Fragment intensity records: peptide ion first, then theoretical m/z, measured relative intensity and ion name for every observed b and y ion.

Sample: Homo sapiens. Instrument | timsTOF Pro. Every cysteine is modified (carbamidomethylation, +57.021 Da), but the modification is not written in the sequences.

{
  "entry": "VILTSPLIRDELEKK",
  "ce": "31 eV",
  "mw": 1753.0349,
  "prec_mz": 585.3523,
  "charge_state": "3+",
  "peaks": {"275.2078": [5517, "y(2)"], "620.8666": [6010, "y(10)++"], "664.3826": [6235, "y(11)++"], "714.9065": [7265, "y(12)++"], "761.4039": [2242, "y(6)"], "771.4485": [9999, "y(13)++"], "827.9905": [3991, "y(14)++"], "917.5051": [1929, "y(7)"], "1327.7579": [897, "y(11)"]}
}

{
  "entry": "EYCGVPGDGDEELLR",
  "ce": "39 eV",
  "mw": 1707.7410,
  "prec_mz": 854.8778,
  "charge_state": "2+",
  "peaks": {"510.1653": [1949, "b(4)"], "530.3297": [5151, "y(4)"], "609.2337": [4450, "b(5)"], "659.3723": [3549, "y(5)"], "774.3992": [4399, "y(6)"], "831.4207": [3999, "y(7)"], "946.4476": [3249, "y(8)"], "1003.4691": [3950, "y(9)"], "1100.5219": [9999, "y(10)"], "1199.5902": [1300, "y(11)"], "1256.6117": [3750, "y(12)"]}
}

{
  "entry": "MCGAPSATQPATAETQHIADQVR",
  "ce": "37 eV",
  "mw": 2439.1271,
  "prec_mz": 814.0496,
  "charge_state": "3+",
  "peaks": {"292.0784": [4079, "b(2)"], "349.0999": [4038, "b(3)"], "402.2459": [5649, "y(3)"], "517.2729": [6196, "y(4)"], "534.2833": [863, "y(9)++"], "588.3100": [3881, "y(5)"], "768.8919": [2863, "y(14)++"], "776.3066": [3176, "b(8)"], "832.9212": [4626, "y(15)++"], "838.4530": [3098, "y(7)"], "883.4450": [3999, "y(16)++"], "904.3652": [2470, "b(9)"], "918.9636": [2627, "y(17)++"], "962.4796": [3293, "y(18)++"], "966.5115": [3999, "y(8)"], "1011.0060": [9999, "y(19)++"], "1075.0353": [1882, "y(21)++"], "1196.6018": [1765, "y(10)"], "1267.6389": [1882, "y(11)"], "1536.7765": [1490, "y(14)"]}
}

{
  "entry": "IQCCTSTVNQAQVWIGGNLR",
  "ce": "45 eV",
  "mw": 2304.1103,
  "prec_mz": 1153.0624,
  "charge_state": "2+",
  "peaks": {"402.2459": [6489, "y(3)"], "459.2674": [5039, "y(4)"], "516.2889": [9999, "y(5)"], "562.2112": [7558, "b(4)"], "629.3729": [5268, "y(6)"], "815.4523": [4350, "y(7)"], "851.3386": [2595, "b(7)"], "914.5207": [8549, "y(8)"], "950.4070": [4655, "b(8)"], "1042.5792": [4885, "y(9)"], "1064.4500": [2595, "b(9)"], "1113.6163": [4426, "y(10)"], "1355.7179": [6718, "y(12)"], "1391.6042": [3969, "b(12)"], "1454.7863": [5419, "y(13)"]}
}

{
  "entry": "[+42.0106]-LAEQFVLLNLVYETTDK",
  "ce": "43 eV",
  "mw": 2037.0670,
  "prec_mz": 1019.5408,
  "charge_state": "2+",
  "peaks": {"363.1874": [6054, "y(3)"], "464.2351": [5327, "y(4)"], "484.2402": [5986, "b(4)"], "593.2777": [6054, "y(5)"], "631.3086": [5790, "b(5)"], "730.3770": [6249, "b(6)"], "756.3410": [2763, "y(6)"], "843.4611": [3093, "b(7)"], "855.4094": [9999, "y(7)"], "968.4935": [4472, "y(8)"], "1082.5364": [5986, "y(9)"], "1183.6721": [2368, "b(10)"], "1195.6205": [3156, "y(10)"], "1282.7406": [1250, "b(11)"], "1308.7046": [3486, "y(11)"], "1407.7729": [4013, "y(12)"], "1554.8414": [5063, "y(13)"]}
}

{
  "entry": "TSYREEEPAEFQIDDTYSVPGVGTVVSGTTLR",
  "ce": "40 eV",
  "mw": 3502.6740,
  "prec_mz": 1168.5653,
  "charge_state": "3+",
  "peaks": {"547.3198": [5288, "y(5)"], "622.3539": [7768, "y(13)++"], "634.3519": [5986, "y(6)"], "671.8881": [9999, "y(14)++"], "733.4203": [3884, "y(7)"], "790.8650": [5224, "b(13)++"], "847.4596": [6625, "y(17)++"], "895.3792": [3567, "b(7)"], "990.5579": [2549, "y(10)"], "1037.9475": [6303, "b(17)++"], "1063.4691": [6240, "b(9)"], "1081.4635": [7831, "b(18)++"], "1089.6262": [1401, "y(11)"], "1130.9977": [3630, "b(19)++"], "1146.6477": [2739, "y(12)"], "1179.5240": [4140, "b(20)++"], "1221.1134": [5288, "y(23)++"], "1243.7004": [4204, "y(13)"], "1342.7689": [3376, "y(14)"], "1429.8009": [3693, "y(15)"], "1467.6387": [1910, "b(12)"], "1592.8643": [3120, "y(16)"]}
}